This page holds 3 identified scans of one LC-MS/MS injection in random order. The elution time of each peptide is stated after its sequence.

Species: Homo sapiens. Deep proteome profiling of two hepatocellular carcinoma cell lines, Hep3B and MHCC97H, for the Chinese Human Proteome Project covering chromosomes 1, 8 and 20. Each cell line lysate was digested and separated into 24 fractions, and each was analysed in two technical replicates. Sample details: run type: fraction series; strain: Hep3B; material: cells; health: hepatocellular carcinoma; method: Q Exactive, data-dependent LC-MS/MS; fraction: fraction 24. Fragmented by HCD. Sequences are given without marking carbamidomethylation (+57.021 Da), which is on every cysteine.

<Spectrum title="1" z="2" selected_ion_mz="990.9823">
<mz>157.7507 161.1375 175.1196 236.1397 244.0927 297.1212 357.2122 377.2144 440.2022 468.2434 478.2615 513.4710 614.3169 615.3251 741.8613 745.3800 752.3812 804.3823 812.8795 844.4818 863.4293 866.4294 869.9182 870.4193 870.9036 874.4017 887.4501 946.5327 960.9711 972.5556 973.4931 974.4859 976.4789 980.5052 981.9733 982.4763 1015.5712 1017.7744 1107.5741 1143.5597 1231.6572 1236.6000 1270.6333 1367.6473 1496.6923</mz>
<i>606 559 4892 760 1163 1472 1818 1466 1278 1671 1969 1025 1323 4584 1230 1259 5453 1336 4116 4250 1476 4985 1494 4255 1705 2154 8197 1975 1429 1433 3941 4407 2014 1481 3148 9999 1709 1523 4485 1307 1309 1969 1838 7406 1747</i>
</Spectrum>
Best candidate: KLDQEMEQLNHHTTTR [very strong]
Identified fragments:
| m/z | ion |
|---|---|
| 175.1196 | y1 |
| 244.0927 | int(DQ) |
| 357.2122 | b3 |
| 377.2144 | y3 |
| 468.2434 | b4-NH3 |
| 478.2615 | y4 |
| 614.3169 | b5 |
| 615.3251 | y5 |
| 752.3812 | y6 |
| 812.8795 | y13 2+ |
| 866.4294 | y7 |
| 874.4017 | b7 |
| 981.9733 | parent-H2O 2+ |
| 982.4763 | parent-NH3 2+ |
| 1107.5741 | y9 |
| 1236.6000 | y10 |
| 1367.6473 | y11 |
| 1496.6923 | y12 |
Elution time: 14.3 minutes

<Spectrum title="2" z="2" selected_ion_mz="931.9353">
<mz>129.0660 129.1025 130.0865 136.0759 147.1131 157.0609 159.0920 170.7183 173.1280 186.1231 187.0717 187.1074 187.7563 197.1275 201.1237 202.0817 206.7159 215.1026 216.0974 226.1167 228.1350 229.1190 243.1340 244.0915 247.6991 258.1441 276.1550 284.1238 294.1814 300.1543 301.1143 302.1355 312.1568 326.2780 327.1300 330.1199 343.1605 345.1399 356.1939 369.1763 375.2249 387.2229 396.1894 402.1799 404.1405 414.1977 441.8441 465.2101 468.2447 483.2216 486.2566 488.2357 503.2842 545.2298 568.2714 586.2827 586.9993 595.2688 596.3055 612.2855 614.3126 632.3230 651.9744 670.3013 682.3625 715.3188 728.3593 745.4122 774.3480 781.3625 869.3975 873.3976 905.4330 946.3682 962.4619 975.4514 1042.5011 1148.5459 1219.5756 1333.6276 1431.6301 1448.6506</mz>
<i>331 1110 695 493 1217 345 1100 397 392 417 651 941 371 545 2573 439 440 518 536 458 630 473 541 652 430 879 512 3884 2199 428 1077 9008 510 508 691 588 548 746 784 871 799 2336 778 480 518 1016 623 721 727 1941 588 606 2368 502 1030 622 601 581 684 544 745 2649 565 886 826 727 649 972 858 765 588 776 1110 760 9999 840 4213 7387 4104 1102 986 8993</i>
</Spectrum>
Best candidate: VSDIN[Deamidated]NAWGCLEQVEK [strong]; alternatively VSDINN[Deamidated]AWGCLEQVEK [very weak]
These differ only in where the modification sits.
Identified fragments (best match):
| m/z | ion |
|---|---|
| 129.1025 | y1-H2O |
| 130.0865 | y1-NH3 |
| 147.1131 | y1 |
| 159.0920 | imm(W) |
| 187.1074 | b2 |
| 201.1237 | int(DI-CO) |
| 228.1350 | int(QV) |
| 229.1190 | int(DI) |
| 243.1340 | int(LE) |
| 258.1441 | y2-H2O |
| 276.1550 | y2 |
| 284.1238 | b3-H2O |
| 301.1143 | int(N[Deamidated]NA) |
| 302.1355 | b3 |
| 343.1605 | int(IN[Deamidated]N) |
| 375.2249 | y3 |
| 404.1405 | int(WGC) |
| 414.1977 | int(IN[Deamidated]NA) |
| 486.2566 | y4-NH3 |
| 503.2842 | y4 |
| 614.3126 | y5-H2O |
| 632.3230 | y5 |
| 715.3188 | b7 |
| 745.4122 | y6 |
| 781.3625 | y13 2+ |
| 873.3976 | y15-H2O 2+ |
| 905.4330 | y7 |
| 962.4619 | y8 |
| 1148.5459 | y9 |
| 1219.5756 | y10 |
| 1333.6276 | y11 |
| 1431.6301 | y12-NH3 |
| 1448.6506 | y12 |
Elution time: 27.1 minutes

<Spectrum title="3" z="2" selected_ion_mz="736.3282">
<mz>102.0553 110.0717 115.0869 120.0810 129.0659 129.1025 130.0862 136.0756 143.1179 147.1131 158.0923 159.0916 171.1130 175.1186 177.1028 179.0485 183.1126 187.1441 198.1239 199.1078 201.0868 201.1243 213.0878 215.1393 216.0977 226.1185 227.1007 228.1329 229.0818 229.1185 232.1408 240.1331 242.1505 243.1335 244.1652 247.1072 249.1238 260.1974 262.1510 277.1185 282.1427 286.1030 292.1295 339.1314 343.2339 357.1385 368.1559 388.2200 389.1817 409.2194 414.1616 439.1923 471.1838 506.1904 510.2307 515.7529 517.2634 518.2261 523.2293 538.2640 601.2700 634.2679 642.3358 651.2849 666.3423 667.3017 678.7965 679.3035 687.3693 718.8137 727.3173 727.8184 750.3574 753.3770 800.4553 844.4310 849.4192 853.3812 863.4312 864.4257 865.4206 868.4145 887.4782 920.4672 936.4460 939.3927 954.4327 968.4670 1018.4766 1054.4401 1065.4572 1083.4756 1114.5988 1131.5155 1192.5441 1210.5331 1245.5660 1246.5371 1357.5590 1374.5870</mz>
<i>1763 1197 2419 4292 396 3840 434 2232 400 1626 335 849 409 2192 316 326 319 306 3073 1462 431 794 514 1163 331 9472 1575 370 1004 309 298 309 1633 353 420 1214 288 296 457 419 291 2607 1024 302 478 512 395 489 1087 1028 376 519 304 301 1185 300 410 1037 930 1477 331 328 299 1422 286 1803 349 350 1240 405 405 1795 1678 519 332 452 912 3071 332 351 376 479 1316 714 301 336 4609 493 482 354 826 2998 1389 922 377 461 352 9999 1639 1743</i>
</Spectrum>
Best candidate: PQYQ[Deamidated]TWEEFSR [very strong]
Identified fragments:
| m/z | ion |
|---|---|
| 102.0553 | imm(E) |
| 120.0810 | imm(F) |
| 136.0756 | imm(Y) |
| 158.0923 | y1-NH3 |
| 159.0916 | imm(W) |
| 175.1186 | y1 |
| 198.1239 | a2 |
| 226.1185 | b2 |
| 249.1238 | int(EF-CO) |
| 262.1510 | y2 |
| 277.1185 | int(EF) |
| 292.1295 | int(QY) |
| 389.1817 | b3 |
| 409.2194 | y3 |
| 518.2261 | b4 |
| 538.2640 | y4 |
| 667.3017 | y5 |
| 678.7965 | y10-H2O 2+ |
| 679.3035 | y10-H2O 2+ 13C |
| 727.3173 | parent-H2O 2+ |
| 727.8184 | parent-NH3 2+ |
| 853.3812 | y6 |
| 954.4327 | y7 |
| 1065.4572 | y8-H2O |
| 1083.4756 | y8 |
| 1246.5371 | y9 |
| 1357.5590 | y10-NH3 |
| 1374.5870 | y10 |
Elution time: 24.7 minutes